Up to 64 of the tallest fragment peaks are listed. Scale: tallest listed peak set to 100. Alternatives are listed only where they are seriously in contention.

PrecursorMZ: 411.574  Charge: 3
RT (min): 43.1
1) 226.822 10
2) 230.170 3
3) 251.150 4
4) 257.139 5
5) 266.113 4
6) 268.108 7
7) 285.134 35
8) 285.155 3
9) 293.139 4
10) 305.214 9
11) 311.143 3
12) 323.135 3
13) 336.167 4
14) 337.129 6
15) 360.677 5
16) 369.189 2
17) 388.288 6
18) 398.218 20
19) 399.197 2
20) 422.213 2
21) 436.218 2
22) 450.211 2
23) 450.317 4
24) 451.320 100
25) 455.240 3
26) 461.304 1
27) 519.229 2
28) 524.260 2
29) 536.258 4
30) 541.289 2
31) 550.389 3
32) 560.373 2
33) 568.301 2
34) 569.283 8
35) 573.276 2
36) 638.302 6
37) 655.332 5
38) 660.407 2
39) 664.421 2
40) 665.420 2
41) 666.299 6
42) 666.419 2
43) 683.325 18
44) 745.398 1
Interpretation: FHLGNNVK(tmtpro) 0.99
Elemental formula: C50[13C]7H90N14[15N]2O14
Share of listed intensity explained: 71%
Measured neutral mass: 1231.700 Da
Order taken from the database: F1-H2
Peak labels: 451.32 y1; 285.13 b2; 398.22 b3; 683.33 b6; 305.21 whole tag; 569.28 b5; 666.30 b6-NH3; 655.33 a6; 257.14 a2; 251.15 int(HL); 455.24 b4; 285.16 int(LGN); 550.39 y2; 399.20 int(LGNN); 541.29 a5; 422.21 int(HLGN)

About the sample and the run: Proteins were proteolysed with trypsin. The experiment used Orbitrap Fusion Lumos as its mass spectrometer.